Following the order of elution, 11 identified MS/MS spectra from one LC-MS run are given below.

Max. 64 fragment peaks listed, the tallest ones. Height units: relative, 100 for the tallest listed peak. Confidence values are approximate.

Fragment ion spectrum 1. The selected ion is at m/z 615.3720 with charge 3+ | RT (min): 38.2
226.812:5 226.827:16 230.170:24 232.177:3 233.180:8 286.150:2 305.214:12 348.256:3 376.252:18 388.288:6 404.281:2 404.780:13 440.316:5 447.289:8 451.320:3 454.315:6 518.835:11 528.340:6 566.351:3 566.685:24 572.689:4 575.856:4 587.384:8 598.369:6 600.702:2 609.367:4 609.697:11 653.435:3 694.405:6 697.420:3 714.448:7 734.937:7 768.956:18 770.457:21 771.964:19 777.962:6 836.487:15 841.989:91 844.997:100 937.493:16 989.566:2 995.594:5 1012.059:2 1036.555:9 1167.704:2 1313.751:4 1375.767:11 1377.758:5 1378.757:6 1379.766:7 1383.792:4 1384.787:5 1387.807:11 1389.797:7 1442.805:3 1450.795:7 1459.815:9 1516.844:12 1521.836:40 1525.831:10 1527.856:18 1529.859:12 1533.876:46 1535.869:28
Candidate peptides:
* (+304.21)-AK(+304.21)VENK(+304.21)DQ [probable, 90%]
Modifications: a TMTpro tag on the N-terminus, a TMTpro tag on K2 and a TMTpro tag on K6; Explained intensity: 15%; Observed mass: 1843.094 Da
Marked peaks:
226.812 5 unassigned
226.827 16 unassigned
230.170 24 unassigned
232.177 3 unassigned
233.180 8 unassigned
286.150 2 unassigned
305.214 12 cleaved tag
348.256 3 a1
376.252 18 b1
388.288 6 unassigned
404.281 2 unassigned
404.780 13 b2(2+)
440.316 5 unassigned
447.289 8 unassigned
451.320 3 unassigned
454.315 6 b3(2+)
518.835 11 b4(2+)
528.340 6 unassigned
566.351 3 unassigned
566.685 24 unassigned
572.689 4 unassigned
575.856 4 b5(2+)
587.384 8 unassigned
598.369 6 unassigned
600.702 2 unassigned
609.367 4 p-18(3+)
609.697 11 p-17(3+)
653.435 3 unassigned
694.405 6 y3
697.420 3 unassigned
714.448 7 unassigned
734.937 7 y7(2+)
768.956 18 unassigned
770.457 21 unassigned
771.964 19 unassigned
777.962 6 unassigned
836.487 15 unassigned
841.989 91 unassigned
844.997 100 unassigned
937.493 16 y5
989.566 2 unassigned
995.594 5 unassigned
1012.059 2 unassigned
1036.555 9 y6
1167.704 2 unassigned
1313.751 4 unassigned
1375.767 11 unassigned
1377.758 5 unassigned
1378.757 6 unassigned
1379.766 7 unassigned
1383.792 4 unassigned
1384.787 5 unassigned
1387.807 11 unassigned
1389.797 7 unassigned
1442.805 3 unassigned
1450.795 7 unassigned
1459.815 9 unassigned
1516.844 12 unassigned
1521.836 40 unassigned
1525.831 10 unassigned
1527.856 18 unassigned
1529.859 12 unassigned
1533.876 46 unassigned
1535.869 28 unassigned

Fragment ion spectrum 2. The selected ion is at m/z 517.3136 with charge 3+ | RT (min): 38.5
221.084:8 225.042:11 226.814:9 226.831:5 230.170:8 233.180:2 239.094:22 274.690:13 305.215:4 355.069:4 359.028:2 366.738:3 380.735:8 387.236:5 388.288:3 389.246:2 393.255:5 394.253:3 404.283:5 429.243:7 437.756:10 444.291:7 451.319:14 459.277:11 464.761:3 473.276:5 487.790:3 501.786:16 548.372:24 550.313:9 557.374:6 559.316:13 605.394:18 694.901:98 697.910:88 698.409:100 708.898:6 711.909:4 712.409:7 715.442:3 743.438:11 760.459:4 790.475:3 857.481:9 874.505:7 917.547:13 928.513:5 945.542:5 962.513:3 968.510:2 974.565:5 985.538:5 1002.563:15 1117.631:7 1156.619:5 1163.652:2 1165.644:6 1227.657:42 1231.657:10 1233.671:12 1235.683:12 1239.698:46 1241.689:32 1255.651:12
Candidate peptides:
* (+304.21)-RLGENAGPK(+304.21) [secure, 99%]
Modifications: a TMTpro tag on the N-terminus and a TMTpro tag on K9; Explained intensity: 26%; Observed mass: 1548.919 Da
Marked peaks:
221.084 8 unassigned
225.042 11 unassigned
226.814 9 unassigned
226.831 5 unassigned
230.170 8 unassigned
233.180 2 unassigned
239.094 22 unassigned
274.690 13 y2(2+)
305.215 4 cleaved tag
355.069 4 unassigned
359.028 2 unassigned
366.738 3 unassigned
380.735 8 b4(2+)
387.236 5 unassigned
388.288 3 unassigned
389.246 2 unassigned
393.255 5 unassigned
394.253 3 unassigned
404.283 5 unassigned
429.243 7 b5-17(2+)
437.756 10 b5(2+)
444.291 7 unassigned
451.319 14 y1
459.277 11 unassigned
464.761 3 b6-17(2+)
473.276 5 b6(2+)
487.790 3 unassigned
501.786 16 b7(2+)
548.372 24 y2
550.313 9 b8(2+)
557.374 6 b2-17
559.316 13 unassigned
605.394 18 y3
694.901 98 unassigned
697.910 88 unassigned
698.409 100 unassigned
708.898 6 unassigned
711.909 4 unassigned
712.409 7 unassigned
715.442 3 unassigned
743.438 11 b4-17
760.459 4 b4
790.475 3 y5
857.481 9 b5-17
874.505 7 b5
917.547 13 a6
928.513 5 b6-17
945.542 5 b6
962.513 3 unassigned
968.510 2 unassigned
974.565 5 a7
985.538 5 b7-17
1002.563 15 b7
1117.631 7 unassigned
1156.619 5 unassigned
1163.652 2 unassigned
1165.644 6 unassigned
1227.657 42 unassigned
1231.657 10 unassigned
1233.671 12 unassigned
1235.683 12 unassigned
1239.698 46 unassigned
1241.689 32 unassigned
1255.651 12 unassigned

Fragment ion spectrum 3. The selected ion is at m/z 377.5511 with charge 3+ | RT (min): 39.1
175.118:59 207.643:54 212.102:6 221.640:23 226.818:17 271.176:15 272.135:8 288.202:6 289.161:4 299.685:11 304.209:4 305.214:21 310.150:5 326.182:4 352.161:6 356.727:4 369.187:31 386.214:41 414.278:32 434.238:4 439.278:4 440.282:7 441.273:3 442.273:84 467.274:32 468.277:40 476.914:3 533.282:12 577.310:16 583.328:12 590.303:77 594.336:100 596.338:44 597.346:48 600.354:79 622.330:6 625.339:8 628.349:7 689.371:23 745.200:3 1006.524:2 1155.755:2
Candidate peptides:
* (+304.21)-HVGFPNR [secure, 99%]
Modifications: a TMTpro tag on the N-terminus; Explained intensity: 46%; Observed mass: 1129.631 Da
Marked peaks:
175.118 59 y1
207.643 54 unassigned
212.102 6 int PN
221.640 23 b1(2+)
226.818 17 unassigned
271.176 15 b2(2+)
272.135 8 y2-17
288.202 6 unassigned
289.161 4 y2
299.685 11 b3(2+)
304.209 4 unassigned
305.214 21 cleaved tag
310.150 5 unassigned
326.182 4 unassigned
352.161 6 unassigned
356.727 4 unassigned
369.187 31 y3-17
386.214 41 y3
414.278 32 a1
434.238 4 unassigned
439.278 4 unassigned
440.282 7 unassigned
441.273 3 unassigned
442.273 84 b1
467.274 32 unassigned
468.277 40 unassigned
476.914 3 unassigned
533.282 12 y4
577.310 16 unassigned
583.328 12 unassigned
590.303 77 y5
594.336 100 unassigned
596.338 44 unassigned
597.346 48 unassigned
600.354 79 unassigned
622.330 6 unassigned
625.339 8 unassigned
628.349 7 unassigned
689.371 23 y6
745.200 3 unassigned
1006.524 2 unassigned
1155.755 2 unassigned

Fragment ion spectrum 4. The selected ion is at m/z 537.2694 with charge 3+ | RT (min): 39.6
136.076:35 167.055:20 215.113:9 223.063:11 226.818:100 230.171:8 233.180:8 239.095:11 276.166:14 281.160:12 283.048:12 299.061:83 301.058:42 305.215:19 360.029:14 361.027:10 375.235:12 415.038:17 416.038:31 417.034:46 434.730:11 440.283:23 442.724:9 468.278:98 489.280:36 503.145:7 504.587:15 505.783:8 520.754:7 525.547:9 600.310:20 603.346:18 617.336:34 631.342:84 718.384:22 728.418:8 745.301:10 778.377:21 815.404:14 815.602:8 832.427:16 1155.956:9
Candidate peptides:
* (+304.21)-YYM(+15.99)NTQNVTR [secure, 99%]
Modifications: a TMTpro tag on the N-terminus and oxidation on M3; Explained intensity: 46%; Observed mass: 1608.786 Da
Marked peaks:
136.076 35 imm. Y
167.055 20 unassigned
215.113 9 unassigned
223.063 11 unassigned
226.818 100 unassigned
230.171 8 unassigned
233.180 8 unassigned
239.095 11 unassigned
276.166 14 y2
281.160 12 unassigned
283.048 12 unassigned
299.061 83 unassigned
301.058 42 unassigned
305.215 19 cleaved tag
360.029 14 unassigned
361.027 10 unassigned
375.235 12 y3
415.038 17 unassigned
416.038 31 unassigned
417.034 46 unassigned
434.730 11 unassigned
440.283 23 a1
442.724 9 unassigned
468.278 98 b1
489.280 36 y4
503.145 7 unassigned
504.587 15 unassigned
505.783 8 unassigned
520.754 7 unassigned
525.547 9 unassigned
600.310 20 y5-17
603.346 18 a2
617.336 34 y5
631.342 84 b2
718.384 22 y6
728.418 8 unassigned
745.301 10 unassigned
778.377 21 b3
815.404 14 y7-17
815.602 8 unassigned
832.427 16 y7
1155.956 9 unassigned

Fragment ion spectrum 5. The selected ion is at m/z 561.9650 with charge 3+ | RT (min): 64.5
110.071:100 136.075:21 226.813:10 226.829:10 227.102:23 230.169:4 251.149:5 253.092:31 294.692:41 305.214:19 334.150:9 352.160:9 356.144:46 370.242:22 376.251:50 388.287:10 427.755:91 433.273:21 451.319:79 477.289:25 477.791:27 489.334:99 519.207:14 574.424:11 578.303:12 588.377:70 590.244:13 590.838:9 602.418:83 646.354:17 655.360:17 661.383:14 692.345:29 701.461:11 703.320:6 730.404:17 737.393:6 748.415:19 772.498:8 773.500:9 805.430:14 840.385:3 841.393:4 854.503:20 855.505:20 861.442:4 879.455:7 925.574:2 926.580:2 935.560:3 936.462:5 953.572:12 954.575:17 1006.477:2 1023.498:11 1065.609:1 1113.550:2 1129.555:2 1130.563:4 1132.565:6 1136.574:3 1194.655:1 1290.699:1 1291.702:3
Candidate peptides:
* (+304.21)-QEVSMLNFQQR [probable, 90%]
Modifications: a TMTpro tag on the N-terminus; Explained intensity: 14%; Observed mass: 1682.873 Da
Marked peaks:
110.071 100 unassigned
136.075 21 unassigned
226.813 10 unassigned
226.829 10 unassigned
227.102 23 unassigned
230.169 4 unassigned
251.149 5 unassigned
253.092 31 unassigned
294.692 41 unassigned
305.214 19 cleaved tag
334.150 9 unassigned
352.160 9 unassigned
356.144 46 unassigned
370.242 22 unassigned
376.251 50 unassigned
388.287 10 unassigned
427.755 91 unassigned
433.273 21 b1
451.319 79 unassigned
477.289 25 unassigned
477.791 27 unassigned
489.334 99 unassigned
519.207 14 unassigned
574.424 11 unassigned
578.303 12 y4
588.377 70 unassigned
590.244 13 unassigned
590.838 9 unassigned
602.418 83 unassigned
646.354 17 unassigned
655.360 17 unassigned
661.383 14 b3
692.345 29 y5
701.461 11 unassigned
703.320 6 unassigned
730.404 17 b4-18
737.393 6 unassigned
748.415 19 b4
772.498 8 unassigned
773.500 9 unassigned
805.430 14 y6
840.385 3 unassigned
841.393 4 unassigned
854.503 20 unassigned
855.505 20 unassigned
861.442 4 b5-18
879.455 7 b5
925.574 2 unassigned
926.580 2 unassigned
935.560 3 unassigned
936.462 5 y7
953.572 12 unassigned
954.575 17 unassigned
1006.477 2 y8-17
1023.498 11 y8
1065.609 1 unassigned
1113.550 2 unassigned
1129.555 2 unassigned
1130.563 4 unassigned
1132.565 6 unassigned
1136.574 3 unassigned
1194.655 1 unassigned
1290.699 1 unassigned
1291.702 3 unassigned
Apparently also in the isolation window: (+304.21)-ALIHDVPEEYAIHK(+304.21)/4 at m/z 561.57, with y1 = 451.319; b2 = 489.334; y2 = 588.377; b3 = 602.418; y3 = 701.461; y4 = 772.498; b5 = 854.503; y5 = 935.560; b6 = 953.572; y8 = 1290.699

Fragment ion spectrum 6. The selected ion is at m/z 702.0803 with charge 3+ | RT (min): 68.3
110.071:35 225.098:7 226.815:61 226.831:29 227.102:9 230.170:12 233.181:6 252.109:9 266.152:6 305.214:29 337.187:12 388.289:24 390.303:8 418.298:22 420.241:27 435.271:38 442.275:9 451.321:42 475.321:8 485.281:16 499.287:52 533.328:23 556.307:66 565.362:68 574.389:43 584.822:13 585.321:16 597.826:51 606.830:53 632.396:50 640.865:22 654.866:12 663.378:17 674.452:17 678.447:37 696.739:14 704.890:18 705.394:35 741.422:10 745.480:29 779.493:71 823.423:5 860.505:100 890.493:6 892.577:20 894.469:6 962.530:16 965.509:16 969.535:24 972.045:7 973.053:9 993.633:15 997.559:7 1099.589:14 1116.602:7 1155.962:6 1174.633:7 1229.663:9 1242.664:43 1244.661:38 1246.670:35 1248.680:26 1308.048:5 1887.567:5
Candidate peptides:
* (+304.21)-DLVIDHNTITINK(+304.21) [secure, 99%]
Modifications: a TMTpro tag on the N-terminus and a TMTpro tag on K13; Explained intensity: 54%; Observed mass: 2103.219 Da
Marked peaks:
110.071 35 imm. H
225.098 7 unassigned
226.815 61 unassigned
226.831 29 unassigned
227.102 9 unassigned
230.170 12 unassigned
233.181 6 unassigned
252.109 9 int HN
266.152 6 unassigned
305.214 29 cleaved tag
337.187 12 unassigned
388.289 24 unassigned
390.303 8 unassigned
418.298 22 unassigned
420.241 27 b1
435.271 38 unassigned
442.275 9 unassigned
451.321 42 y1
475.321 8 unassigned
485.281 16 unassigned
499.287 52 b6(2+)
533.328 23 b2
556.307 66 b7(2+)
565.362 68 y2
574.389 43 unassigned
584.822 13 unassigned
585.321 16 unassigned
597.826 51 b8-18(2+)
606.830 53 b8(2+)
632.396 50 b3
640.865 22 unassigned
654.866 12 b9-17(2+)
663.378 17 b9(2+)
674.452 17 unassigned
678.447 37 y3
696.739 14 unassigned
704.890 18 b10-18(2+)
705.394 35 unassigned
741.422 10 unassigned
745.480 29 b4
779.493 71 y4
823.423 5 unassigned
860.505 100 b5
890.493 6 unassigned
892.577 20 y5
894.469 6 unassigned
962.530 16 unassigned
965.509 16 unassigned
969.535 24 unassigned
972.045 7 unassigned
973.053 9 unassigned
993.633 15 y6
997.559 7 b6
1099.589 14 unassigned
1116.602 7 unassigned
1155.962 6 unassigned
1174.633 7 unassigned
1229.663 9 unassigned
1242.664 43 unassigned
1244.661 38 unassigned
1246.670 35 unassigned
1248.680 26 unassigned
1308.048 5 unassigned
1887.567 5 unassigned

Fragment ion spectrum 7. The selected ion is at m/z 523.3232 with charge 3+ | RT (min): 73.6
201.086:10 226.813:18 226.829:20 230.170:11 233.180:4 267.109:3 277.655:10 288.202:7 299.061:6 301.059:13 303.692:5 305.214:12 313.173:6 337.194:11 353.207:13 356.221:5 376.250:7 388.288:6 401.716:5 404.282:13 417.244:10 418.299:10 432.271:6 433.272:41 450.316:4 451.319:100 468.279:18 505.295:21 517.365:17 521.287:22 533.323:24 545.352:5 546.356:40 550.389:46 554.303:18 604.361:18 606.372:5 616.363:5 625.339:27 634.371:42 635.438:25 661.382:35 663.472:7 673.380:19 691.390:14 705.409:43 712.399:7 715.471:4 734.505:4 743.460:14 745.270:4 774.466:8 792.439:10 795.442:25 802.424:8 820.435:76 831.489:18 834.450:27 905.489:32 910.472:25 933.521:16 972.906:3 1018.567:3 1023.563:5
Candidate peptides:
* (+304.21)-DTLAEALVK(+304.21) [secure, 99%]
Modifications: a TMTpro tag on the N-terminus and a TMTpro tag on K9; Explained intensity: 32%; Observed mass: 1566.948 Da
Marked peaks:
201.086 10 unassigned
226.813 18 unassigned
226.829 20 unassigned
230.170 11 unassigned
233.180 4 unassigned
267.109 3 unassigned
277.655 10 unassigned
288.202 7 unassigned
299.061 6 unassigned
301.059 13 unassigned
303.692 5 unassigned
305.214 12 cleaved tag
313.173 6 unassigned
337.194 11 unassigned
353.207 13 unassigned
356.221 5 unassigned
376.250 7 unassigned
388.288 6 unassigned
401.716 5 unassigned
404.282 13 unassigned
417.244 10 unassigned
418.299 10 unassigned
432.271 6 y5(2+)
433.272 41 unassigned
450.316 4 unassigned
451.319 100 y1
468.279 18 unassigned
505.295 21 unassigned
517.365 17 unassigned
521.287 22 b2
533.323 24 unassigned
545.352 5 unassigned
546.356 40 unassigned
550.389 46 y2
554.303 18 unassigned
604.361 18 unassigned
606.372 5 a3
616.363 5 b3-18
625.339 27 unassigned
634.371 42 b3
635.438 25 unassigned
661.382 35 unassigned
663.472 7 y3
673.380 19 unassigned
691.390 14 unassigned
705.409 43 b4
712.399 7 unassigned
715.471 4 unassigned
734.505 4 y4
743.460 14 unassigned
745.270 4 unassigned
774.466 8 unassigned
792.439 10 unassigned
795.442 25 unassigned
802.424 8 unassigned
820.435 76 unassigned
831.489 18 unassigned
834.450 27 b5
905.489 32 b6
910.472 25 unassigned
933.521 16 unassigned
972.906 3 unassigned
1018.567 3 b7
1023.563 5 unassigned
Apparently also in the isolation window: (+304.21)-QLIDGIAHELR/3 at m/z 523.64, with y2 = 288.202; y3 = 417.244; b2 = 546.356; y4 = 554.303; y5 = 625.339; b4 = 774.466; y7 = 795.442; b5 = 831.489; y8 = 910.472

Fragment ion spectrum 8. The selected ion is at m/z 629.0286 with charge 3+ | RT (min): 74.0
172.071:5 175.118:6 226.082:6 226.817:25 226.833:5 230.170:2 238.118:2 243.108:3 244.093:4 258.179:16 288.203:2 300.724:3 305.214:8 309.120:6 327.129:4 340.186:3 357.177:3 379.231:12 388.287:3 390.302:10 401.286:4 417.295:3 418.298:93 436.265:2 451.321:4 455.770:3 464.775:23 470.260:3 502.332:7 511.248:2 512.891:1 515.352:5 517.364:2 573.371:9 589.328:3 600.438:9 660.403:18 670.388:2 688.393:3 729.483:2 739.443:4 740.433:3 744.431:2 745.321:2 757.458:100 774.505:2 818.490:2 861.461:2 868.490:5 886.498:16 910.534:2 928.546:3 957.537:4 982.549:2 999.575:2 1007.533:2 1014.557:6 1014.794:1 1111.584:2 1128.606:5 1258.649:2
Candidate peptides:
* (+304.21)-LPIENGAEPSATLIR [secure, 99%]
Modifications: a TMTpro tag on the N-terminus; Explained intensity: 73%; Observed mass: 1884.064 Da
Marked peaks:
172.071 5 int NG
175.118 6 y1
226.082 6 int EN-18
226.817 25 unassigned
226.833 5 unassigned
230.170 2 unassigned
238.118 2 unassigned
243.108 3 int NGA
244.093 4 int EN
258.179 16 unassigned
288.203 2 y2
300.724 3 unassigned
305.214 8 cleaved tag
309.120 6 unassigned
327.129 4 unassigned
340.186 3 int PIE
357.177 3 int IEN
379.231 12 y7(2+)
388.287 3 unassigned
390.302 10 a1
401.286 4 y3
417.295 3 unassigned
418.298 93 b1
436.265 2 unassigned
451.321 4 unassigned
455.770 3 unassigned
464.775 23 unassigned
470.260 3 int PSATL
502.332 7 y4
511.248 2 int PIENG
512.891 1 unassigned
515.352 5 b2
517.364 2 unassigned
573.371 9 y5
589.328 3 unassigned
600.438 9 a3
660.403 18 y6
670.388 2 unassigned
688.393 3 unassigned
729.483 2 unassigned
739.443 4 y7-18
740.433 3 y7-17
744.431 2 unassigned
745.321 2 unassigned
757.458 100 y7
774.505 2 unassigned
818.490 2 unassigned
861.461 2 unassigned
868.490 5 y8-18
886.498 16 y8
910.534 2 b6-18
928.546 3 b6
957.537 4 y9
982.549 2 b7-17
999.575 2 b7
1007.533 2 unassigned
1014.557 6 y10
1014.794 1 unassigned
1111.584 2 b8-17
1128.606 5 unassigned
1258.649 2 unassigned

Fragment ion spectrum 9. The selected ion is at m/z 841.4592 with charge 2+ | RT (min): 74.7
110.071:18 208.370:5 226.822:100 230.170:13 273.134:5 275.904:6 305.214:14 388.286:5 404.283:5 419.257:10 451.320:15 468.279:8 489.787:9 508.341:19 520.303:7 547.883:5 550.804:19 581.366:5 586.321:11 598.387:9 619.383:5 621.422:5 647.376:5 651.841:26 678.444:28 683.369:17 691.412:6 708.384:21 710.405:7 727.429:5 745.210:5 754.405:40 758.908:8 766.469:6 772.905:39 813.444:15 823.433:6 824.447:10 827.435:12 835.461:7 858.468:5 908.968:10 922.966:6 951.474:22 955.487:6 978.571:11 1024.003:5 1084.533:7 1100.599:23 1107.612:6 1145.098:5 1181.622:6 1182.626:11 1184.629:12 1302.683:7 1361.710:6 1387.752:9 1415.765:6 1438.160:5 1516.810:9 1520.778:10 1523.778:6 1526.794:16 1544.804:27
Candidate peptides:
* (+304.21)-YLENMEFK(+304.21) [probable, 90%]
Modifications: a TMTpro tag on the N-terminus and a TMTpro tag on K8; Explained intensity: 11%; Observed mass: 1680.904 Da
Marked peaks:
110.071 18 unassigned
208.370 5 unassigned
226.822 100 unassigned
230.170 13 unassigned
273.134 5 unassigned
275.904 6 unassigned
305.214 14 cleaved tag
388.286 5 unassigned
404.283 5 unassigned
419.257 10 unassigned
451.320 15 y1
468.279 8 b1
489.787 9 unassigned
508.341 19 unassigned
520.303 7 unassigned
547.883 5 unassigned
550.804 19 unassigned
581.366 5 b2
586.321 11 unassigned
598.387 9 y2
619.383 5 unassigned
621.422 5 unassigned
647.376 5 unassigned
651.841 26 unassigned
678.444 28 unassigned
683.369 17 unassigned
691.412 6 unassigned
708.384 21 unassigned
710.405 7 b3
727.429 5 y3
745.210 5 unassigned
754.405 40 unassigned
758.908 8 unassigned
766.469 6 unassigned
772.905 39 unassigned
813.444 15 unassigned
823.433 6 unassigned
824.447 10 b4
827.435 12 unassigned
835.461 7 unassigned
858.468 5 y4
908.968 10 unassigned
922.966 6 unassigned
951.474 22 unassigned
955.487 6 b5
978.571 11 unassigned
1024.003 5 unassigned
1084.533 7 b6
1100.599 23 unassigned
1107.612 6 unassigned
1145.098 5 unassigned
1181.622 6 unassigned
1182.626 11 unassigned
1184.629 12 unassigned
1302.683 7 unassigned
1361.710 6 unassigned
1387.752 9 unassigned
1415.765 6 unassigned
1438.160 5 unassigned
1516.810 9 unassigned
1520.778 10 unassigned
1523.778 6 unassigned
1526.794 16 unassigned
1544.804 27 unassigned

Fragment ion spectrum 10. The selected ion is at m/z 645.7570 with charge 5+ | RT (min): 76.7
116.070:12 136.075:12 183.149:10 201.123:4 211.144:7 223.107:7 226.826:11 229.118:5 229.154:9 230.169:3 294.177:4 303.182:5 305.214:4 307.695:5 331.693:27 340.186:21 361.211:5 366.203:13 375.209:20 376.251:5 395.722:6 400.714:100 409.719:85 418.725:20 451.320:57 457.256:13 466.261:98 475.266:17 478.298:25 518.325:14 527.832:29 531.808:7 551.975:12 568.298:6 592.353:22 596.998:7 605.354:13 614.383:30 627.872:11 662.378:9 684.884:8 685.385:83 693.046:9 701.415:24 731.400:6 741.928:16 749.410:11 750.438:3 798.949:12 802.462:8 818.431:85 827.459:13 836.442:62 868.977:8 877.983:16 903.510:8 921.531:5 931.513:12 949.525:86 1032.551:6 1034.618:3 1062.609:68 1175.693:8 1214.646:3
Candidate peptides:
* (+304.21)-MSK(+304.21)VEADLNGTPIEVETTSYK(+304.21) [secure, 99%]
Modifications: a TMTpro tag on the N-terminus, a TMTpro tag on K3 and a TMTpro tag on K21; Explained intensity: 31%; Observed mass: 3223.749 Da
Marked peaks:
116.070 12 unassigned
136.075 12 imm. Y
183.149 10 unassigned
201.123 4 unassigned
211.144 7 unassigned
223.107 7 unassigned
226.826 11 unassigned
229.118 5 unassigned
229.154 9 unassigned
230.169 3 unassigned
294.177 4 unassigned
303.182 5 unassigned
305.214 4 cleaved tag
307.695 5 y2(2+)
331.693 27 unassigned
340.186 21 int PIE
361.211 5 unassigned
366.203 13 unassigned
375.209 20 unassigned
376.251 5 unassigned
395.722 6 unassigned
400.714 100 unassigned
409.719 85 unassigned
418.725 20 unassigned
451.320 57 y1
457.256 13 unassigned
466.261 98 unassigned
475.266 17 unassigned
478.298 25 b3(2+)
518.325 14 unassigned
527.832 29 b4(2+)
531.808 7 unassigned
551.975 12 unassigned
568.298 6 int PIEVE
592.353 22 b5(2+)
596.998 7 unassigned
605.354 13 unassigned
614.383 30 y2
627.872 11 b6(2+)
662.378 9 unassigned
684.884 8 unassigned
685.385 83 b7(2+)
693.046 9 unassigned
701.415 24 y3
731.400 6 unassigned
741.928 16 b8(2+)
749.410 11 unassigned
750.438 3 unassigned
798.949 12 b9(2+)
802.462 8 y4
818.431 85 unassigned
827.459 13 b10(2+)
836.442 62 unassigned
868.977 8 b11-18(2+)
877.983 16 b11(2+)
903.510 8 y5
921.531 5 unassigned
931.513 12 unassigned
949.525 86 unassigned
1032.551 6 y6
1034.618 3 unassigned
1062.609 68 unassigned
1175.693 8 unassigned
1214.646 3 unassigned
Apparently also in the isolation window: (+304.21)-ATQGSSLLIP/2 at m/z 645.88, with y1 = 116.070; y2 = 229.154; b3 = 605.354; b4 = 662.378; b5 = 749.410; b6 = 836.442; b7 = 949.525; b8 = 1062.609; b9 = 1175.693

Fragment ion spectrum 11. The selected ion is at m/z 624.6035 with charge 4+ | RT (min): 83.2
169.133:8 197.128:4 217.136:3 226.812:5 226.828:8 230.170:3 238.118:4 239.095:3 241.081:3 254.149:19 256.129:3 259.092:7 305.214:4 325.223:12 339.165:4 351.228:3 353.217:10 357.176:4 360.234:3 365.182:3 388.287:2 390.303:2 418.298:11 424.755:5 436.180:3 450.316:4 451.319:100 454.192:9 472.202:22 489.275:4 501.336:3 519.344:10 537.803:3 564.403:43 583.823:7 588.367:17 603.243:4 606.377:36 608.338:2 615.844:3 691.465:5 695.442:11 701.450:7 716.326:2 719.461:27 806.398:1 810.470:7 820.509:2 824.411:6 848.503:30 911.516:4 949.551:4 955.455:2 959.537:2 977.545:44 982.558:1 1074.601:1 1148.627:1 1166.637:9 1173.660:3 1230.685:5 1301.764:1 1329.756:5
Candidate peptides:
* (+304.21)-LTSIEEPVGVPSATDMIK(+304.21) [secure, 99%]
Modifications: a TMTpro tag on the N-terminus and a TMTpro tag on K18; Explained intensity: 85%; Observed mass: 2494.385 Da
Marked peaks:
169.133 8 int PV-28
197.128 4 int PV
217.136 3 unassigned
226.812 5 unassigned
226.828 8 unassigned
230.170 3 unassigned
238.118 4 int PSA-18
239.095 3 unassigned
241.081 3 int EE-18
254.149 19 int PVG
256.129 3 int PSA
259.092 7 int EE
305.214 4 cleaved tag
325.223 12 unassigned
339.165 4 unassigned
351.228 3 unassigned
353.217 10 int PVGV
357.176 4 int PSAT
360.234 3 unassigned
365.182 3 unassigned
388.287 2 unassigned
390.303 2 a1
418.298 11 b1
424.755 5 unassigned
436.180 3 unassigned
450.316 4 unassigned
451.319 100 y1
454.192 9 unassigned
472.202 22 int PSATD
489.275 4 unassigned
501.336 3 b2-18
519.344 10 b2
537.803 3 unassigned
564.403 43 y2
583.823 7 y8(2+)
588.367 17 b3-18
603.243 4 int PSATDM
606.377 36 b3
608.338 2 unassigned
615.844 3 unassigned
691.465 5 a4
695.442 11 y3
701.450 7 b4-18
716.326 2 unassigned
719.461 27 b4
806.398 1 unassigned
810.470 7 y4
820.509 2 a5
824.411 6 unassigned
848.503 30 b5
911.516 4 y5
949.551 4 a6
955.455 2 unassigned
959.537 2 b6-18
977.545 44 b6
982.558 1 y6
1074.601 1 b7
1148.627 1 y8-18
1166.637 9 y8
1173.660 3 b8
1230.685 5 b9
1301.764 1 a10
1329.756 5 b10

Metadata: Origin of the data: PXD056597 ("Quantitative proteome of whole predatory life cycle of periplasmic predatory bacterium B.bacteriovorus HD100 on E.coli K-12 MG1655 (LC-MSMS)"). Species: Bdellovibrio bacteriovorus HD100. Sample details: strain: HD100 and K-12 MG1655; material: cell pellet; genotype: wild type; medium: Ca/HEPES buffer. The protease used was trypsin. Spectrometer: Orbitrap Fusion Lumos.